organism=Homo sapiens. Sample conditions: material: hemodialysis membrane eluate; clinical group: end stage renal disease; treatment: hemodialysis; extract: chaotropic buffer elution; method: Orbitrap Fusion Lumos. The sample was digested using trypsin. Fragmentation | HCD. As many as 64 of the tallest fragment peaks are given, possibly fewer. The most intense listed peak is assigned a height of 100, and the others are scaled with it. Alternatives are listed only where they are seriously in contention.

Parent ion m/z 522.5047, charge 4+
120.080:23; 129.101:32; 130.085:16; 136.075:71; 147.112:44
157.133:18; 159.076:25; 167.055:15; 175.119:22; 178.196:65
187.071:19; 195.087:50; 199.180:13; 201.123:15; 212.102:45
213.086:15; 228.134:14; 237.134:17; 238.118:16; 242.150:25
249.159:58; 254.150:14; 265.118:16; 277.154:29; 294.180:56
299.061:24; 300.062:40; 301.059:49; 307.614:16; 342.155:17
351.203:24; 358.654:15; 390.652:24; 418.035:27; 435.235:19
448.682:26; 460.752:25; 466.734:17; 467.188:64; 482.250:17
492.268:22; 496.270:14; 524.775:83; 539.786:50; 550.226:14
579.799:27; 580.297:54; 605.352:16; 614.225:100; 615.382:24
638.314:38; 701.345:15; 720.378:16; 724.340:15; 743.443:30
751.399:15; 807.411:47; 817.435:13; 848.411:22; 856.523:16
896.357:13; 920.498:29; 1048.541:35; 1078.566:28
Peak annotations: y1 +K at 147.112; y4 +HAH at 492.268; y5 +L at 605.352; y6 +D at 720.378; y7 +S at 807.411; y8 +L at 920.498; y8^2+ at 460.752; y9^2+ +A at 496.270; y10 +S at 1078.566; y10^2+ at 539.786; b2 +HV at 237.134; b4 +DD at 467.188; b5 +M(+15.99) at 614.225; b5^2+ at 307.614; b8 +PNA at 896.357; b8^2+ at 448.682; y1-H2O at 129.101; y1-NH3 at 130.085; b5-CH4SO at 550.226
First choice: HVDDM(+15.99)PNALSALSDLHAHK, 99%
PTMs: oxidation on M5
Mass error: -0.2 ppm
Bonds covered: 12 of 18
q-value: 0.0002
Species: Homo sapiens
Observed mass: 2085.990 Da
Termini: one end was not made by the enzyme